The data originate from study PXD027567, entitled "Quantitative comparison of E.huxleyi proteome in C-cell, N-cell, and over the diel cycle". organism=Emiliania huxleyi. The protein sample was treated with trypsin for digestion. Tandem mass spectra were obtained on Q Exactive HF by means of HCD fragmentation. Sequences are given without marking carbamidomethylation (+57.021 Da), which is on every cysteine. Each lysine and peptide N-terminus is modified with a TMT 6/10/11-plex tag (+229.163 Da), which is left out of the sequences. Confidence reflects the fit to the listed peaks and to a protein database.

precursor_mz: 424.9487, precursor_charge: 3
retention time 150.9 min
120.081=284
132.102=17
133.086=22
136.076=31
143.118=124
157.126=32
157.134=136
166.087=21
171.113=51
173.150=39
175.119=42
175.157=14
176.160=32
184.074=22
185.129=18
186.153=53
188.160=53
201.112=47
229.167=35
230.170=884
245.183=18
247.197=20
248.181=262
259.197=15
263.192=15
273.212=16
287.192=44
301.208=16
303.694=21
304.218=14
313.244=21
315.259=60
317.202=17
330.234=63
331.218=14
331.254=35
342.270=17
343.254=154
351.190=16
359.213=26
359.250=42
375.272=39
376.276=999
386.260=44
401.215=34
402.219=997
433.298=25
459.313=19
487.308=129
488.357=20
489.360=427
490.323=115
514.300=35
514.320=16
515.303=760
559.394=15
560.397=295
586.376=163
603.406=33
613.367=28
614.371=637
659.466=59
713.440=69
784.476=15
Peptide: GDLVVALK
Certainty: 99%
PTMs: only the fixed ones
Molecular formula: C53[13C]8H107N11[15N]2O15
Monoisotopic mass: 1271.8219 Da
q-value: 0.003
Fragment ions: 143.118 = internal-VA-28 | 157.134 = internal-AL-28 | 171.113 = internal-VA | 185.129 = internal-AL | 230.170 = cleaved tag | 245.183 = y2^2 | 259.197 = a1 | 287.192 = b1 | 330.234 = y4^2 | 359.250 = y1-17 | 376.276 = y1 | 402.219 = b2 | 487.308 = a3 | 489.360 = y2 | 515.303 = b3 | 560.397 = y3 | 586.376 = a4 | 614.371 = b4 | 659.466 = y4 | 713.440 = b5 | 784.476 = b6